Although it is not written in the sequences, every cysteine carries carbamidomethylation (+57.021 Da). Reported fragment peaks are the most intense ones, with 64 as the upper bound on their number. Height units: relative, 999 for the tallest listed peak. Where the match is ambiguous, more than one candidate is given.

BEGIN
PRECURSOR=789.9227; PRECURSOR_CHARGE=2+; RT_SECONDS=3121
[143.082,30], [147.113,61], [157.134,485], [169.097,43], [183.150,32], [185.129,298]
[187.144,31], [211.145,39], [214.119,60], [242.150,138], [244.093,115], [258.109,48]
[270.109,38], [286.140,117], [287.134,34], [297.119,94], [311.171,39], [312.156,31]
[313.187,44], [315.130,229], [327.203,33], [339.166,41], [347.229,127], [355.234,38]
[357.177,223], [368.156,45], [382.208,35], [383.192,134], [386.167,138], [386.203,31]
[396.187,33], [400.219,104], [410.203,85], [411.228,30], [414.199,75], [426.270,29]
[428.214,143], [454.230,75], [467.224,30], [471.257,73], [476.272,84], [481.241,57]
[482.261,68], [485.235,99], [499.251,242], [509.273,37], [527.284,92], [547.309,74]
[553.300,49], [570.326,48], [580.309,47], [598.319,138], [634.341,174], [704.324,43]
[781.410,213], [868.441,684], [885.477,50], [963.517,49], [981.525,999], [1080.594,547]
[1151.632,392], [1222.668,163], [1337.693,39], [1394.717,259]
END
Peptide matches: {"ALGDAAVLSFSAESIK": "almost certain, 99%"}
Chemical formula: C70H115N17O24
Theoretical neutral mass: 1577.8301 Da
Mass error: +0.5 ppm
Explained intensity: 81%
Backbone bonds with an ion: 13 of 15
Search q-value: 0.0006
From protein: Cyclic nucleotide-binding domain-containing protein (hoxI, Q79IN9)
Position in protein: 105-120
Protein's organism: Cupriavidus necator
Matched peaks: 147.11 -> y1 | 347.23 -> y3 | 476.27 -> y4 | 547.31 -> y5 | 634.34 -> y6 | 781.41 -> y7 | 868.44 -> y8 | 981.53 -> y9 | 1080.59 -> y10 | 1151.63 -> y11 | 1222.67 -> y12 | 1337.69 -> y13 | 1394.72 -> y14 | 185.13 -> b2 | 242.15 -> b3 | 357.18 -> b4 | 428.21 -> b5 | 499.25 -> b6 | 598.32 -> b7 | 963.52 -> y9-H2O | 482.26 -> y9-H2O 2+ | 339.17 -> b4-H2O | 410.20 -> b5-H2O | 481.24 -> b6-H2O | 580.31 -> b7-H2O | 157.13 -> a2 | 400.22 -> a5 | 471.26 -> a6 | 570.33 -> a7 | 143.08 -> int(AA) | 244.09 -> int(GDA) | 258.11 -> int(DAA) | 286.14 -> int(LGD) | 315.13 -> int(GDAA) | 355.23 -> int(AAVL)

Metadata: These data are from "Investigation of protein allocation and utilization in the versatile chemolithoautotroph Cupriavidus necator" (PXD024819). The biological material was derived from Cupriavidus necator H16. Sample details: strain: H16 (DSM 428); genome: GCA_000009285.2; material: whole cells; setting: chemostat steady state; medium: minimal medium, ammonium limitation (fructose carbon source); dilution rate: 0.25 per hour. Proteolysis: trypsin. Tandem mass spectra were obtained on Q Exactive HF by means of HCD fragmentation.